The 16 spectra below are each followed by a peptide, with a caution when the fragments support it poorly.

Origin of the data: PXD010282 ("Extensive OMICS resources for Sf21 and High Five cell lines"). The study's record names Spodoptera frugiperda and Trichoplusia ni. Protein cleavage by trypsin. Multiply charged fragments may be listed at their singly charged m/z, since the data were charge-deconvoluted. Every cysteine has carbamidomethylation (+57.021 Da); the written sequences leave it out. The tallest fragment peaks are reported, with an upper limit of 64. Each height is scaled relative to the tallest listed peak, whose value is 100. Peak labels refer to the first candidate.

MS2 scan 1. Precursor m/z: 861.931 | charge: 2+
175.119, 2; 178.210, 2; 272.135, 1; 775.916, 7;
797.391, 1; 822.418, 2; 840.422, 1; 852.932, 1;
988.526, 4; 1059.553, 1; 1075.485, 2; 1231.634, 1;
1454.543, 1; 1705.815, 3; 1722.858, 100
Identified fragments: y1 = 175.12; y8 = 988.53; y9 = 1059.55; y11 = 1231.63; y13^2 = 775.92; b10 = 1075.49; y2-NH3 = 272.14; prec-H2O^2 = 852.93; prec = 1722.86
Likeliest peptide: GDRYTAAPNEIFVNR (prob. 90%)
Elemental formula: C75H115N23O24 | Explained intensity: 92% | Bonds covered: 6 of 14 | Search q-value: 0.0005 | Neutral mass: 1721.847 Da

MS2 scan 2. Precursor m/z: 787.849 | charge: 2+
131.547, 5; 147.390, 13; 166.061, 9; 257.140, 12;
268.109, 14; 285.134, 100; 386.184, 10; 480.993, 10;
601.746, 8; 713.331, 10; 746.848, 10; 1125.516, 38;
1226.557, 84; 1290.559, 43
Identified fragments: y6 = 713.33; y11 = 1290.56; b2 = 285.13; b3 = 386.18; y10-CH4SO = 1125.52; y11-CH4SO = 1226.56; a2 = 257.14
Likeliest peptide: FHTTEM[Oxidation]VNSSYSR (prob. 90%)
Elemental formula: C66H99N19O24S | Explained intensity: 81% | Bonds covered: 3 of 12 | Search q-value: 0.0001 | Neutral mass: 1573.683 Da

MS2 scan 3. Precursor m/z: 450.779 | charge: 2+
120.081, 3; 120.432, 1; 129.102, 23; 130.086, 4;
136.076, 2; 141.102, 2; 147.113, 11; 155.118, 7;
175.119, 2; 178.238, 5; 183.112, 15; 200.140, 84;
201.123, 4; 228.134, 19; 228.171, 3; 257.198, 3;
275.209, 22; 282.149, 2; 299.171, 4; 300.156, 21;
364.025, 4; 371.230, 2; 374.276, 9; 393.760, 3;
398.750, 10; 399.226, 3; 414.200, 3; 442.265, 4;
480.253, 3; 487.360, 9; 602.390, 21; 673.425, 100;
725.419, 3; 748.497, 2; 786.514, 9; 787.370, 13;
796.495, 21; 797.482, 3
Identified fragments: y1 = 147.11; y2 = 275.21; y3 = 374.28; y4 = 487.36; y5 = 602.39; y6 = 673.43; y7 = 786.51; y7^2 = 393.76; b2 = 228.13; b3 = 299.17; b4 = 414.20; y1-H2O = 129.10; y1-NH3 = 130.09; y2-H2O = 257.20; b3-NH3 = 282.15; a2 = 200.14; prec-NH3^2 = 442.27; internal VK = 228.17; internal LAD = 300.16; internal ADLV = 399.23
Likeliest peptide: NLADLVKK (prob. 99%)
Elemental formula: C40H73N11O12 | Explained intensity: 77% | Bonds covered: 7 of 7 | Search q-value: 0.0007 | Neutral mass: 899.543 Da

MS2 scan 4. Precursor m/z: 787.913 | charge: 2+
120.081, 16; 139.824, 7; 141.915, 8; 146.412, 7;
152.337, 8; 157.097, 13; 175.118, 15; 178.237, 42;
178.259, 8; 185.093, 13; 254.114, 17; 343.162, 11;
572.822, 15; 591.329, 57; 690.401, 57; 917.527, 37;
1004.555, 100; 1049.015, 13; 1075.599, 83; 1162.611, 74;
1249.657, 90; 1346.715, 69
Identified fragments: y1 = 175.12; y5 = 591.33; y6 = 690.40; y8 = 917.53; y9 = 1004.56; y10 = 1075.60; y11 = 1162.61; y12 = 1249.66; y13 = 1346.72; internal PS-CO = 157.10; internal PS = 185.09; internal PSSA = 343.16
Likeliest peptide: LDPSSASNLVTAMLR (prob. 99%)
Elemental formula: C66H115N19O23S | Explained intensity: 81% | Bonds covered: 9 of 14 | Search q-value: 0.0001 | Neutral mass: 1573.811 Da

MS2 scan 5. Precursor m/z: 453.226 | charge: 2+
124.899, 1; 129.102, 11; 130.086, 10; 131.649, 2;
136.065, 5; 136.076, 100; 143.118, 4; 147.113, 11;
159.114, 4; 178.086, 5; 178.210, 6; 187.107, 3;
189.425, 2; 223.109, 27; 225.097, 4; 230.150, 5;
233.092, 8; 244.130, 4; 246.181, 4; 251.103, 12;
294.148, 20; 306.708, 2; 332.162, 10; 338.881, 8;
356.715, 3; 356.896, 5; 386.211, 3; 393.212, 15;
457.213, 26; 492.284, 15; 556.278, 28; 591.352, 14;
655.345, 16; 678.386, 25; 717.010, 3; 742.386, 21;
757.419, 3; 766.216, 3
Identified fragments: y1 = 147.11; y2 = 294.15; y3 = 457.21; y4 = 556.28; y5 = 655.35; y6 = 742.39; b2 = 251.10; y1-H2O = 129.10; y1-NH3 = 130.09; y2-CH4SO = 230.15; y3-CH4SO = 393.21; y4-CH4SO = 492.28; y5-CH4SO = 591.35; y6-CH4SO = 678.39; b2-H2O = 233.09; b3-H2O = 332.16; a2 = 223.11; internal SV-CO = 159.11; internal SV = 187.11; Y immonium = 136.08
Likeliest peptide: YSVVYM[Oxidation]K (prob. 99%)
Elemental formula: C42H64N8O12S | Explained intensity: 84% | Bonds covered: 6 of 6 | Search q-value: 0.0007 | Neutral mass: 904.437 Da

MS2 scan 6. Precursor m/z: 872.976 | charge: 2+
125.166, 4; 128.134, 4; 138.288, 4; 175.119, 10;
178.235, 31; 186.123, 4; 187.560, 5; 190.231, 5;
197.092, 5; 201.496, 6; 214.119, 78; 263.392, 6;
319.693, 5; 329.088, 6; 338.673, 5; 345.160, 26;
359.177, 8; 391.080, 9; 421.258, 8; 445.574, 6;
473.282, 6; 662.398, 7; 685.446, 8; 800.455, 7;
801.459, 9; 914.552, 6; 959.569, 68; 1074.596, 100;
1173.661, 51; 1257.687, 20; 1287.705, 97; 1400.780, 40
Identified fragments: y1 = 175.12; y3 = 421.26; y5 = 662.40; y8 = 959.57; y9 = 1074.60; y10 = 1173.66; y11 = 1287.71; y12 = 1400.78; b2 = 214.12; b3 = 345.16; b2-NH3 = 197.09; a2 = 186.12; internal NML = 359.18
Likeliest peptide: VNMLNVDSPLQIFVR (prob. 99%)
Elemental formula: C78H129N21O22S | Explained intensity: 77% | Bonds covered: 9 of 14 | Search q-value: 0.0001 | Neutral mass: 1743.937 Da

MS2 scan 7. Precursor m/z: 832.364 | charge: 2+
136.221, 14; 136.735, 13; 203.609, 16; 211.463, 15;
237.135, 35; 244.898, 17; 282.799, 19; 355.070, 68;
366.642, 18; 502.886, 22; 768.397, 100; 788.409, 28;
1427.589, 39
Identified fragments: y13 = 1427.59; b2 = 237.14
Likeliest peptide: VHSADSCTVTMQDGR (prob. 60%)
Neutral mass: 1662.713 Da

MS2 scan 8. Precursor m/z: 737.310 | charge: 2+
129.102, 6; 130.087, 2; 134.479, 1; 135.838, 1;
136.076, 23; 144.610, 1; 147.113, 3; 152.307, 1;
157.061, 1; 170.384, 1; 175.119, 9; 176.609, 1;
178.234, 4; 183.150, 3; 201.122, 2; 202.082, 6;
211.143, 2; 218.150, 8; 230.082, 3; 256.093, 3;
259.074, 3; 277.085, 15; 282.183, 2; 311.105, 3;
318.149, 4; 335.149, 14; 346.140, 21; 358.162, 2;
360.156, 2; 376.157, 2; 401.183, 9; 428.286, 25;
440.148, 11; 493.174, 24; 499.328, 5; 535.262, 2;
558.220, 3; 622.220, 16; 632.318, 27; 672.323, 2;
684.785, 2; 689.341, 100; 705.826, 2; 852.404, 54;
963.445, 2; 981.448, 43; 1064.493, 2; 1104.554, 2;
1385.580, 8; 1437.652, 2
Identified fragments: y1 = 175.12; y2 = 335.15; y4 = 535.26; y5 = 632.32; y6 = 689.34; y7 = 852.40; y8 = 981.45; b3 = 346.14; b4 = 493.17; b5 = 622.22; y8-H2O = 963.45; b5-CH4SO = 558.22; a3 = 318.15; internal SI = 201.12; internal M[Oxidation]E-H2O = 259.07; internal M[Oxidation]E = 277.09; internal YM[Oxidation] = 311.11; internal YM[Oxidation]E = 440.15; Y immonium = 136.08
Likeliest peptide: [Gln->pyro-Glu]-QAYM[Oxidation]EYGPSICR (prob. 99%)
Elemental formula: C63H92N16O21S2 | Explained intensity: 77% | Bonds covered: 8 of 11 | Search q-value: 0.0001 | Neutral mass: 1472.605 Da

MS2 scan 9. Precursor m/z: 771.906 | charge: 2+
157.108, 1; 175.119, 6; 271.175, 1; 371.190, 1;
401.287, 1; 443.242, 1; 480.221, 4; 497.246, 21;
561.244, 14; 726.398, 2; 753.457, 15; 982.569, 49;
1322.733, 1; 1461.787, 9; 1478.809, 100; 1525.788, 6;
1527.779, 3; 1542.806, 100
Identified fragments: y1 = 175.12; y3 = 401.29; y8 = 982.57; b5 = 561.24; y1-H2O = 157.11; y2-NH3 = 271.18; b5-CH4SO = 497.25; prec = 1542.81
Likeliest peptide: RAM[Oxidation]ADPEVQQILR (prob. 90%)
Elemental formula: C64H111N21O21S | Explained intensity: 58% | Bonds covered: 3 of 12 | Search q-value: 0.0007 | Neutral mass: 1541.797 Da

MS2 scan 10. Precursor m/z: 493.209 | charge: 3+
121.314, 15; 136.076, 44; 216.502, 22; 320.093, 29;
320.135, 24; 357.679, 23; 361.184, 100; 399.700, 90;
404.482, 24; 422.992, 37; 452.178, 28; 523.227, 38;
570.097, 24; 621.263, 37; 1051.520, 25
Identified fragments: y3 = 361.18; y5 = 621.26; b5 = 523.23; b3-NH3 = 320.14; Y immonium = 136.08
Likeliest peptide: AHQGEYGNEMADR (prob. 90%)
Elemental formula: C59H88N20O23S | Explained intensity: 44% | Bonds covered: 3 of 12 | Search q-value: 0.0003 | Neutral mass: 1476.605 Da

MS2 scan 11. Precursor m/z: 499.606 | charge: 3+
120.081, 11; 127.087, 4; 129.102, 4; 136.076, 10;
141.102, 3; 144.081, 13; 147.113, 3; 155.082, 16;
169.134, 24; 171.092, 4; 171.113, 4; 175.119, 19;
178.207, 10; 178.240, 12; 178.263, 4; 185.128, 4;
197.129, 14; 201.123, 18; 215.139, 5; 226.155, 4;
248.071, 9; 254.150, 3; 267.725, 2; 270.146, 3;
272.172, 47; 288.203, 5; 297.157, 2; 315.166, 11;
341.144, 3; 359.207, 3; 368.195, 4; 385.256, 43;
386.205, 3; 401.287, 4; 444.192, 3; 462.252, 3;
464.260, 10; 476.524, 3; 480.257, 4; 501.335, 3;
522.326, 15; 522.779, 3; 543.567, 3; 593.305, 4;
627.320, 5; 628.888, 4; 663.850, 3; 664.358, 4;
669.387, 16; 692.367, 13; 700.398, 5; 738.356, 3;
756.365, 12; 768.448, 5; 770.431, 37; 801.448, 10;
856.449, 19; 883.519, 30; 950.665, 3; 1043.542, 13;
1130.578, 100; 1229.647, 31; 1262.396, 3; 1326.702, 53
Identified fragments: y1 = 175.12; y2 = 288.20; y3 = 385.26; y5 = 669.39; y6 = 770.43; y7 = 883.52; y8 = 1043.54; y9 = 1130.58; y10 = 1229.65; y11 = 1326.70; y11^2 = 663.85; y12^2 = 692.37; b2 = 171.11; internal GP-CO = 127.09; internal GP = 155.08; internal PV-CO = 169.13; internal PV = 197.13; internal LT = 215.14; internal SC = 248.07; internal GPV = 254.15; internal PVSC = 444.19; F immonium = 120.08; y11^2 M+1 = 664.36
Likeliest peptide: IGPVSCLTFHPLR (prob. 99%)
Elemental formula: C68H109N19O17S | Explained intensity: 62% | Bonds covered: 11 of 12 | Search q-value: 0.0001 | Neutral mass: 1495.796 Da

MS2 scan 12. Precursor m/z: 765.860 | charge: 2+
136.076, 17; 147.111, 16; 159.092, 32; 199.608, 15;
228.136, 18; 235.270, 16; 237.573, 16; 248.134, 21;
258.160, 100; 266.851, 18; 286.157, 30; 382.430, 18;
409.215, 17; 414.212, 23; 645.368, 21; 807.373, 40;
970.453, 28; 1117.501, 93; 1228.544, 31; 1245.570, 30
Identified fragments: y1 = 147.11; y7 = 807.37; y8 = 970.45; y9 = 1117.50; y10 = 1245.57; b2 = 286.16; b3 = 414.21; y10-NH3 = 1228.54; a2 = 258.16; internal VQ = 228.14; Y immonium = 136.08; W immonium = 159.09
Likeliest peptide: WVQFYDESSELK (prob. 90%)
Elemental formula: C71H99N15O23 | Explained intensity: 76% | Bonds covered: 5 of 11 | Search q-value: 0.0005 | Neutral mass: 1529.705 Da

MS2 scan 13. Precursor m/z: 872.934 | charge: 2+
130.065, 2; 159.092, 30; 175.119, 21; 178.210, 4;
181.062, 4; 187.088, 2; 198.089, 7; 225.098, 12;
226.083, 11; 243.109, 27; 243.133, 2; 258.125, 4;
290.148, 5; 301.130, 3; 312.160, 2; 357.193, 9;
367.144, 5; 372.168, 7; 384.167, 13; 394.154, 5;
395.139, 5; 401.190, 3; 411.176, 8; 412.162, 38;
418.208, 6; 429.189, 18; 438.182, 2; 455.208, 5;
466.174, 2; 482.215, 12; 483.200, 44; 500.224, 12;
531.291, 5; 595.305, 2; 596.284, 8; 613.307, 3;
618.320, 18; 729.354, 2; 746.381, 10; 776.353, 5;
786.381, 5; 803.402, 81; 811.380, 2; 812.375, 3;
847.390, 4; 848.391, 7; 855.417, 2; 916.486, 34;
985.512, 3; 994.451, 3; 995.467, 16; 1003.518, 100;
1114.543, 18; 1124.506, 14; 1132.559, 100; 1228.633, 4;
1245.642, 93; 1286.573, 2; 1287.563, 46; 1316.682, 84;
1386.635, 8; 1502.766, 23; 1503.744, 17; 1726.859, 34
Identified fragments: y1 = 175.12; y2 = 290.15; y3 = 418.21; y4 = 531.29; y5 = 618.32; y6 = 746.38; y7 = 803.40; y8 = 916.49; y9 = 1003.52; y10 = 1132.56; y11 = 1245.64; y12 = 1316.68; y13 = 1502.77; b2 = 243.11; b3 = 429.19; b4 = 500.22; b5 = 613.31; y6-NH3 = 729.35; y7-NH3 = 786.38; y9-H2O = 985.51; y10-H2O = 1114.54; b2-H2O = 225.10; b2-NH3 = 226.08; b3-H2O = 411.18; b3-NH3 = 412.16; b4-H2O = 482.22; b4-NH3 = 483.20; b5-H2O = 595.31; b5-NH3 = 596.28; b7-H2O = 811.38; a3 = 401.19; internal LE = 243.13; internal WA = 258.13; internal NW = 301.13; internal NWA = 372.17; W immonium = 159.09
Likeliest peptide: QNWALESIGQSLQDR (prob. 99%)
Elemental formula: C74H117N23O26 | Explained intensity: 79% | Bonds covered: 13 of 14 | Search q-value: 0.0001 | Neutral mass: 1743.853 Da

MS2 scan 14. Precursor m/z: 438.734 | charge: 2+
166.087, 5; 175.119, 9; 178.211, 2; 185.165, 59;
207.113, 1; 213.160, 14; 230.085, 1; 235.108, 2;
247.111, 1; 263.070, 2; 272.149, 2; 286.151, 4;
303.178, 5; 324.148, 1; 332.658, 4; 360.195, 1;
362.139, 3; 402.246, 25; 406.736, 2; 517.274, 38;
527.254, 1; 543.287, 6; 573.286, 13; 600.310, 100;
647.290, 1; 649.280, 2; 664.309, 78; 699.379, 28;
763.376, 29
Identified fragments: y1 = 175.12; y2 = 303.18; y3 = 402.25; y4 = 517.27; y5 = 664.31; y5^2 = 332.66; y6 = 763.38; b2 = 213.16; b3 = 360.20; y2-NH3 = 286.15; y5-CH4SO = 600.31; y5-NH3^2 = 324.15; y6-CH4SO = 699.38; a2 = 185.17; prec-CH4SO^2 = 406.74; internal VM[Oxidation] = 247.11; internal M[Oxidation]D = 263.07; internal VM[Oxidation]D = 362.14
Likeliest peptide: LVM[Oxidation]DVQR (prob. 99%)
Elemental formula: C36H65N11O12S | Explained intensity: 92% | Bonds covered: 6 of 6 | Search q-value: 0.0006 | Neutral mass: 875.453 Da

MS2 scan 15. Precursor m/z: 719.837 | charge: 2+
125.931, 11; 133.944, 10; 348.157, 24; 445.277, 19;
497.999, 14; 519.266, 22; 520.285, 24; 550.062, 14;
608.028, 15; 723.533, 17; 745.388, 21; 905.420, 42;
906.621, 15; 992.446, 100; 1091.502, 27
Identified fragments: y5 = 445.28; y9 = 745.39; y10 = 905.42; y11 = 992.45; y12 = 1091.50; b3 = 348.16
Likeliest peptide: VTM[Oxidation]VSCGGGEVGAAK (prob. 90%)
Elemental formula: C57H99N17O22S2 | Explained intensity: 62% | Bonds covered: 5 of 14 | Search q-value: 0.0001 | Neutral mass: 1437.659 Da

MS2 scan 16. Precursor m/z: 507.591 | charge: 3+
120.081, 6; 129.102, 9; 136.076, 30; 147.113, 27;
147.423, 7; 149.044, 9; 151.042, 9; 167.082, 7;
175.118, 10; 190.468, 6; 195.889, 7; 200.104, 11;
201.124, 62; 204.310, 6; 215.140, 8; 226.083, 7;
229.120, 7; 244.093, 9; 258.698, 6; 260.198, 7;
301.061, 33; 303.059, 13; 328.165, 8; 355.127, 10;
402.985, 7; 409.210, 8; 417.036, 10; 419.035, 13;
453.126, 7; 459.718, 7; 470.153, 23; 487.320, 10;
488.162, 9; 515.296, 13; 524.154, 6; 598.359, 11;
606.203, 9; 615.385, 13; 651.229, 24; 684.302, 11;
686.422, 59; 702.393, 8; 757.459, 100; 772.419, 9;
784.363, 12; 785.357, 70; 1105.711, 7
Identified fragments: y1 = 147.11; y2 = 260.20; y4 = 487.32; y5 = 615.39; y6 = 686.42; y7 = 757.46; b2 = 244.09; b4 = 488.16; b5 = 651.23; y1-H2O = 129.10; y5-NH3 = 598.36; b2-H2O = 226.08; b3-H2O = 355.13; b4-H2O = 470.15; internal AQ = 200.10; internal AQQ = 328.17; Y immonium = 136.08
Likeliest peptide: ENEDYIAAQQVLK (prob. 99%)
Elemental formula: C66H105N17O24 | Explained intensity: 49% | Bonds covered: 9 of 12 | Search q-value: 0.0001 | Neutral mass: 1519.751 Da